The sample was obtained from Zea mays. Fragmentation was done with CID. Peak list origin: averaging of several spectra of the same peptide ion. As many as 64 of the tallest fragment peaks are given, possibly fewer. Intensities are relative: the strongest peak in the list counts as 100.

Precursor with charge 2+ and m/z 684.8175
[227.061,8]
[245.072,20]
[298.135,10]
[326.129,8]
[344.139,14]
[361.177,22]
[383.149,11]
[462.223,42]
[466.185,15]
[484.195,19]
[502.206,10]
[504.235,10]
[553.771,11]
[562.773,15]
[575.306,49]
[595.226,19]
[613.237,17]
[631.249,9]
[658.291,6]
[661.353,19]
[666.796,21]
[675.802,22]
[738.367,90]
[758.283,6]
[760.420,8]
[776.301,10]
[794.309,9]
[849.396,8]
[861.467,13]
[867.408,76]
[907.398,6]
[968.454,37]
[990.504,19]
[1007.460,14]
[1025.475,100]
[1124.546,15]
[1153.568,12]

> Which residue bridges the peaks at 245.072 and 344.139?
The gap equals 99.067 and corresponds to valine (V), which has a residue mass of 99.068.

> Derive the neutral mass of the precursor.
Computed: 1367.620 Da. Method: (m/z − 1.00728) × 2.

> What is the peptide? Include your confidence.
{"EDVGTEYLTGER": 0.99}

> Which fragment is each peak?
1025.475 y9
738.367 y6
867.408 y7
575.306 y5
462.223 y4
968.454 y8
675.802 prec-18^2+
361.177 y3
245.072 b2
484.195 b5-18
613.237 b6-18
1124.546 y10
562.773 y10^2+
1007.460 y9-18
344.139 b3
383.149 b4-18
553.771 y10-18^2+
504.235 y9-18^2+
776.301 b7-18
502.206 b5
631.249 b6
794.309 b7
227.061 b2-18
326.129 b3-18
849.396 y7-18
907.398 b8

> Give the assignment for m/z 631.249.
The peak at m/z 631.249 is the ion b6, which here means the first 6 residues (EDVGTE), charge 1+.

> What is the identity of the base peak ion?
That peak, m/z 1025.475, is y9: the last 9 residues (GTEYLTGER), charge 1+.